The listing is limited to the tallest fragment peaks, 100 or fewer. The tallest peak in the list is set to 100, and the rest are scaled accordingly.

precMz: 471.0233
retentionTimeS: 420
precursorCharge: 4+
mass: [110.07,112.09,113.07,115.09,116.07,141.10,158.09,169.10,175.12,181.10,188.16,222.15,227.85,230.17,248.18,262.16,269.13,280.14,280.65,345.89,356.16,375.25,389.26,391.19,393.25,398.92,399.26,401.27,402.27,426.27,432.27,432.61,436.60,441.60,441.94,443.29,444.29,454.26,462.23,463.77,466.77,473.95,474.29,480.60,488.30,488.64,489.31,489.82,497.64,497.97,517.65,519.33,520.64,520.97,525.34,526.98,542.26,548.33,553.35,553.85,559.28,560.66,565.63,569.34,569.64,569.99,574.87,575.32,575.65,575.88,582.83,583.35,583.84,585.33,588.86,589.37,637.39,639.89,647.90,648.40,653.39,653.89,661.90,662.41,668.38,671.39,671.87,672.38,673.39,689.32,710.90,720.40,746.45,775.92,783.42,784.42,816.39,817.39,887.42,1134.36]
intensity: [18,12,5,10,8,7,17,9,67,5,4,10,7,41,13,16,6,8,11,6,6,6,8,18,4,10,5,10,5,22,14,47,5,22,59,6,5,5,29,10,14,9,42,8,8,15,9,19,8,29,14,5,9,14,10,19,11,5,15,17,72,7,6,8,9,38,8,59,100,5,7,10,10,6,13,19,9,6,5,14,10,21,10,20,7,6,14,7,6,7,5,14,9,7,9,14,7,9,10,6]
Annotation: 175.12 is y(1), 391.19 is y(3), 462.23 is y(4), 559.28 is y(5), 280.14 is y(5)++, 816.39 is y(8), 887.42 is y(9), 443.29 is b(2), 222.15 is b(2)++, 637.39 is b(4), 661.90 is b(9)++, 441.60 is b(9)+++, 473.95 is b(10)+++, 497.64 is b(11)+++, 158.09 is y(1)-NH3, 542.26 is y(5)-NH3, 426.27 is b(2)-NH3, 262.16 is b(3)-NH3++, 553.35 is b(7)-NH3++, 588.86 is b(8)-NH3++, 653.39 is b(9)-NH3++, 466.77 is precursor-NH3++++, 112.09 is imm(R-NH3), 230.17 is whole tag, 553.85 is b(7)-NH3++ 13C
Best match: [TMT6plex]-GRPPK[TMT6plex]AGAEPASER (confidence 0.99)
Bond coverage: 8 of 13
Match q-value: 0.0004
Order not shown by the fragments: G1-R2, G7-E9, S12-E13

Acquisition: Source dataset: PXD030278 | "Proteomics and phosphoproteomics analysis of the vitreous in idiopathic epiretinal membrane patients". Derived from Homo sapiens. Sample conditions: material: vitreous humor. The protein sample was treated with trypsin for digestion. The peptide ions were fragmented by HCD; the mass spectrometer was Orbitrap Exploris 480.